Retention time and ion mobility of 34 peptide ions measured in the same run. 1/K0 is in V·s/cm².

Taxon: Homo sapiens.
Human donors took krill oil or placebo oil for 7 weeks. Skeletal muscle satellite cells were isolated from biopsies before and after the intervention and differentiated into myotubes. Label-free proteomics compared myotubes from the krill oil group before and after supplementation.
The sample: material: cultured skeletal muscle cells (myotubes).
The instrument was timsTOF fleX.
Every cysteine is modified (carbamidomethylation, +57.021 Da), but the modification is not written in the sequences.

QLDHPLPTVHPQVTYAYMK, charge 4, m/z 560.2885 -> 1/K0 0.861, RT 26.6 min
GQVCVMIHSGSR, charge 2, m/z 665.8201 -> 1/K0 0.889, RT 12.6 min
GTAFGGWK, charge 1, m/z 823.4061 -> 1/K0 1.206, RT 17.9 min
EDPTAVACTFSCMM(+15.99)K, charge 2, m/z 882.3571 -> 1/K0 0.971, RT 29.5 min
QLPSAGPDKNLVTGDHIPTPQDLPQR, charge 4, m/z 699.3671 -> 1/K0 0.855, RT 29.0 min
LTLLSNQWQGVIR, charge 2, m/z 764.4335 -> 1/K0 0.936, RT 40.6 min
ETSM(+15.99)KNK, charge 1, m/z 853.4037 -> 1/K0 1.222, RT 10.5 min
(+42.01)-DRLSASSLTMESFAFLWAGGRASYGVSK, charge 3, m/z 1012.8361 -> 1/K0 1.099, RT 58.4 min
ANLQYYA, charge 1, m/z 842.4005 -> 1/K0 1.215, RT 20.7 min
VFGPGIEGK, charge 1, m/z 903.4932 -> 1/K0 1.261, RT 16.9 min
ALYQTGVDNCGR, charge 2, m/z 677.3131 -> 1/K0 0.863, RT 13.8 min
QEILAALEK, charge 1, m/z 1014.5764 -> 1/K0 1.273, RT 26.7 min
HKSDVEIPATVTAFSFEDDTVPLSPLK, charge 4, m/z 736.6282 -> 1/K0 0.920, RT 46.3 min
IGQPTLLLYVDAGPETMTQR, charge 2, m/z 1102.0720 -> 1/K0 1.120, RT 46.0 min
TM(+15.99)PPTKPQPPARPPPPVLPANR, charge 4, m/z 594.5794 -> 1/K0 0.895, RT 18.8 min
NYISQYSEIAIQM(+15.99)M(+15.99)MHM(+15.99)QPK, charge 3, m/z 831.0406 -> 1/K0 0.945, RT 29.9 min
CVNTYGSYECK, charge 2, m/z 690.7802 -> 1/K0 0.861, RT 11.4 min
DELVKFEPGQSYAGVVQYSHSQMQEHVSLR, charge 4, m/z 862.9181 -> 1/K0 0.977, RT 33.5 min
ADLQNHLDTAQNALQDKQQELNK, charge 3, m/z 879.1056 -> 1/K0 0.905, RT 21.4 min
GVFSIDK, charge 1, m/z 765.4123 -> 1/K0 1.144, RT 14.9 min
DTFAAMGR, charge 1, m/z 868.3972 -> 1/K0 1.238, RT 16.8 min
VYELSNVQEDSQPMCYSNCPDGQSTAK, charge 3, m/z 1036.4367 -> 1/K0 0.928, RT 26.5 min
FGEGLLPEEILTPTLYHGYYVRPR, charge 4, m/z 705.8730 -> 1/K0 0.879, RT 47.1 min
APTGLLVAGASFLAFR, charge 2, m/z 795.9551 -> 1/K0 0.959, RT 54.3 min
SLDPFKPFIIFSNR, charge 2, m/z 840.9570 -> 1/K0 0.979, RT 48.3 min
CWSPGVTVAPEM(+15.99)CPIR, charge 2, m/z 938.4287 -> 1/K0 1.010, RT 29.4 min
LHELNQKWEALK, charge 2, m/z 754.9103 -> 1/K0 0.945, RT 17.1 min
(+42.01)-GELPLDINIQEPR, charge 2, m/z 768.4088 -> 1/K0 0.975, RT 48.6 min
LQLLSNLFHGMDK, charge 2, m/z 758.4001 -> 1/K0 0.998, RT 41.0 min
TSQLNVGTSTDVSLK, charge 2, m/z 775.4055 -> 1/K0 0.934, RT 23.1 min
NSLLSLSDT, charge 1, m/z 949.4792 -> 1/K0 1.258, RT 33.4 min
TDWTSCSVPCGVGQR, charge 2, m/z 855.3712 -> 1/K0 0.948, RT 22.6 min
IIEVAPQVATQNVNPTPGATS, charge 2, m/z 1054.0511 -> 1/K0 1.083, RT 33.3 min
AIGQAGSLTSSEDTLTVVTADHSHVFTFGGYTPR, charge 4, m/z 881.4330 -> 1/K0 0.935, RT 40.7 min